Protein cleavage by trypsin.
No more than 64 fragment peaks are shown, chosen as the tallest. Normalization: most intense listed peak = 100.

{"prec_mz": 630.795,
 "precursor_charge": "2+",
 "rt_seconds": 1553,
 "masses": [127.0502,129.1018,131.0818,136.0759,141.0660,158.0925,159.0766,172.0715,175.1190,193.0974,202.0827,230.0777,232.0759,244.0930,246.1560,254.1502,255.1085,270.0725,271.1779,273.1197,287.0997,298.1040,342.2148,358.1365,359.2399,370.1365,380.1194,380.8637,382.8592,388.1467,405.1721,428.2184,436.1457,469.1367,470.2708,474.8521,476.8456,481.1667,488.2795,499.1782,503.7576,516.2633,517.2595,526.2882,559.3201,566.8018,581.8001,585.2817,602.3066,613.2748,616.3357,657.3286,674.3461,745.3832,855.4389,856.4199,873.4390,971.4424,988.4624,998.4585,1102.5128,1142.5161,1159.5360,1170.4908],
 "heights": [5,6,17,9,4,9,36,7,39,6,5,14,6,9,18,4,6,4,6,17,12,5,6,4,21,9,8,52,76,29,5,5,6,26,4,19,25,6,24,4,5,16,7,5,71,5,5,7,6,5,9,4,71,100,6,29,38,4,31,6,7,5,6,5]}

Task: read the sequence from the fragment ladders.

The precursor m/z of 630.795 at charge 2+ translates to a neutral mass of 1259.575 Da.

Starting from water plus a proton (19.018), the y series reads from the C-terminus:
y1 175.1190: +156.1012 = R
y2 246.1560: +71.0370 = A
y3 359.2399: +113.0839 = L/I
y4 488.2795: +129.0396 = E
y5 559.3201: +71.0406 = A
y6 674.3461: +115.0260 = D
y7 745.3832: +71.0371 = A
y8 873.4390: +128.0558 = Q
y9 988.4624: +115.0234 = D
y10 1102.5128: +114.0504 = N
y11 1159.5360: +57.0232 = G
What remains between the final y ion and the whole peptide (MH+)? 101.05 = T

With a proton (1.007) as the starting point, the b ladder from the N-terminus reads:
b2 159.0766: +158.0693 = possibly A + S, or G + T
b3 273.1197: +114.0431 = N
b4 388.1467: +115.0270 = D

The peptide that matches is TGNDQADAELAR, with a calculated mass of 1259.574 Da. The ladders do not distinguish L from I.

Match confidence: 0.99
Fragment annotation: 131.0818 (a2), 141.0660 (b2-H2O), 158.0925 (y1-NH3), 159.0766 (b2), 172.0715 (int. GN), 175.1190 (y1), 202.0827 (int. ND-CO), 230.0777 (int. ND), 244.0930 (int. DQ), 246.1560 (y2), 255.1085 (b3-H2O), 273.1197 (b3), 287.0997 (int. GND), 342.2148 (y3-NH3), 358.1365 (int. NDQ), 359.2399 (y3), 370.1365 (b4-H2O), 388.1467 (b4), 428.2184 (y8-H2O++), 470.2708 (y4-H2O), 488.2795 (y4), 499.1782 (b5-NH3), 559.3201 (y5), 674.3461 (y6), 745.3832 (y7), 855.4389 (y8-H2O), 856.4199 (y8-NH3), 873.4390 (y8), 971.4424 (y9-NH3), 988.4624 (y9), 1102.5128 (y10), 1142.5161 (y11-NH3), 1159.5360 (y11)